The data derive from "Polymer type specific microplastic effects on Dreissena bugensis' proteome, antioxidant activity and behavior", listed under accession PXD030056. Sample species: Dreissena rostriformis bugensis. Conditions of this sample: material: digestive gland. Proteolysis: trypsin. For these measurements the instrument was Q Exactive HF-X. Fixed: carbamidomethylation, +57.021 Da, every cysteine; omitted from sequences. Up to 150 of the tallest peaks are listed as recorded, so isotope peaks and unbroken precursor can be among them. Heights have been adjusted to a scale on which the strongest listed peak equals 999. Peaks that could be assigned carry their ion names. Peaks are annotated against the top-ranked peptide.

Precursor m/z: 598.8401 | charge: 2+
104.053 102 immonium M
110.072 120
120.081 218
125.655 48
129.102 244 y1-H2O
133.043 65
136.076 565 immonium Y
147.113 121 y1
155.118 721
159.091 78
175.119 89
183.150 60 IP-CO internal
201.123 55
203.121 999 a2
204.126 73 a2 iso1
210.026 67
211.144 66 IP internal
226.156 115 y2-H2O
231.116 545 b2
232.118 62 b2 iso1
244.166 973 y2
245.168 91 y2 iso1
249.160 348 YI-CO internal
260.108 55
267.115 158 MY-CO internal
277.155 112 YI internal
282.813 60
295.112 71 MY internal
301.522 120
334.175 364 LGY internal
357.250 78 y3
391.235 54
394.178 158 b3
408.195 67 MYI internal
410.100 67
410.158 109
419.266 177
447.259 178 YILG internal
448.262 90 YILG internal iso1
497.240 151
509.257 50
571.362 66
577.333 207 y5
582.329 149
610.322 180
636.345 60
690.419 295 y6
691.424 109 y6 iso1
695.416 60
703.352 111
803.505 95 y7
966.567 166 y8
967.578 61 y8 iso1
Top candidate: VMYILGYIPK
Confidence in the match: near certain
Other possibilities: none close
Elemental formula: C59H93N11O13S
Calculated mass: 1195.6675 Da
Mass error: -1.5 ppm
Cleavages seen: 7 of 9
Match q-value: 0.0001
Measured neutral mass: 1195.666 Da